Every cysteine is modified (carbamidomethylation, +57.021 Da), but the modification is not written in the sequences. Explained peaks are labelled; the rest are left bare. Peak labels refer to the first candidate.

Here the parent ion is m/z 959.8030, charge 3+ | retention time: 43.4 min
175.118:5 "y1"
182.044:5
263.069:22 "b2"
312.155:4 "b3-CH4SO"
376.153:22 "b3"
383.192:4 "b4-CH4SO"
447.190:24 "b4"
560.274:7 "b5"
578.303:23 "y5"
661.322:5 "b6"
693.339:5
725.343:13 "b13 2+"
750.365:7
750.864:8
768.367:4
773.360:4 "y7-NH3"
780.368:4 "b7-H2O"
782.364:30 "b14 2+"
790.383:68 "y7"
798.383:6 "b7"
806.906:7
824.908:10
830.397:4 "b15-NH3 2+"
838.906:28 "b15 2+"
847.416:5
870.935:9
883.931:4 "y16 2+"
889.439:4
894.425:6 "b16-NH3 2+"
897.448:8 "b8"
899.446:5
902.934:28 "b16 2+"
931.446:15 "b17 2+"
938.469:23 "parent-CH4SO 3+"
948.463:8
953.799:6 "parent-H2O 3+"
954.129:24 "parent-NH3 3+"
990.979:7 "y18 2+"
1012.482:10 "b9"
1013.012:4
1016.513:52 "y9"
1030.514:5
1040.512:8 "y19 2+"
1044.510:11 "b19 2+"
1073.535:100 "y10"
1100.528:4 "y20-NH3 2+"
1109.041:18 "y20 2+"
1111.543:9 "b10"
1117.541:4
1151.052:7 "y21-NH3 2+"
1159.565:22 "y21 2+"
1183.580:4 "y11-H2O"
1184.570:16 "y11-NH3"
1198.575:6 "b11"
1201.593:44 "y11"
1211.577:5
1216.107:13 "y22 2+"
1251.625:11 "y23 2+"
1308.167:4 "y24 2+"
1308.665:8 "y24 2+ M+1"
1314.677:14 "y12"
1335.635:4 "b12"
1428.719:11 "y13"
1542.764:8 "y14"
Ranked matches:
#1 DM[Oxidation]LALTHVDVSHNNLQGP[Oxidation]IPDNAAFR (prob. 75%)
Neutral mass: 2876.387 Da

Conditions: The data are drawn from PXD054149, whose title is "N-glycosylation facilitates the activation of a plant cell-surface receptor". Origin (species): Arabidopsis thaliana. Sample conditions: material: seedlings, MIK2-HA gel band; genotype: 35S::MIK2-HA overexpression; time: 2 weeks; medium: 1/2 MS plates; extract: anti-HA immunoprecipitation, in-gel trypsin digest. Peptides were produced with trypsin as the protease. Instrument used: Orbitrap Fusion Lumos. Fragmentation used: HCD.